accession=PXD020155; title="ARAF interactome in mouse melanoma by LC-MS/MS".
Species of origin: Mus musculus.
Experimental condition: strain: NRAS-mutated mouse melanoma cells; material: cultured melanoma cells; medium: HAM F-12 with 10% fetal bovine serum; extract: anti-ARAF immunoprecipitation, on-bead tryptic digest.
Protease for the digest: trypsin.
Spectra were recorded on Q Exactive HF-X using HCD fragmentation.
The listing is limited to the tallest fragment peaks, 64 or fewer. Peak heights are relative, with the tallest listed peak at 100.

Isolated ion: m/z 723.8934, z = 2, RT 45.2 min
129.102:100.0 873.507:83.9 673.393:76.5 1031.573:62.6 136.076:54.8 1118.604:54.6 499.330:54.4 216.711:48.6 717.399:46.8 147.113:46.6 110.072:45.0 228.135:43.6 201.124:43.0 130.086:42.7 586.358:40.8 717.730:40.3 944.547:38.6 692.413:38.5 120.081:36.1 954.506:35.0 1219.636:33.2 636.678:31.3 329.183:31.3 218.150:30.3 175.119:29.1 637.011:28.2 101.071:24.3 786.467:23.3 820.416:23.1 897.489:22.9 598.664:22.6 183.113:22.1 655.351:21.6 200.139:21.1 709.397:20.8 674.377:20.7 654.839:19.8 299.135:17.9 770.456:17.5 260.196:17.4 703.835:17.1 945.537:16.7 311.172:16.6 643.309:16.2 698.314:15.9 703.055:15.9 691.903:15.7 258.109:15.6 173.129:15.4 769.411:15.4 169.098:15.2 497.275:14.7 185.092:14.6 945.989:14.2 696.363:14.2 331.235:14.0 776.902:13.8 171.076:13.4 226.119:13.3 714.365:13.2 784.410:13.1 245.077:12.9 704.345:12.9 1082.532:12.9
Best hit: GAVTSSASLSSPALAK - 99%
Mods: none | Molecular formula: C61H107N17O23 | Calculated monoisotopic mass: 1445.7726 Da | Precursor neutral mass: 1445.772 Da | Specificity: one end was not made by the enzyme
Ions assigned: 101.071 a2+ | 129.102 y1-H2O+ | 130.086 y1-NH3+ | 147.113 y1+ | 169.098 int PA | 185.092 int SP | 200.139 a3+ | 201.124 y2-NH3+ | 218.150 y2+ | 228.135 b3+ | 311.172 b4-H2O+ | 329.183 b4+ | 331.235 y3+ | 499.330 y5+ | 586.358 y6+ | 643.309 b8-H2O+ | 673.393 y7+ | 786.467 y8+ | 873.507 y9+ | 944.547 y10+ | 1031.573 y11+ | 1118.604 y12+ | 1219.636 y13+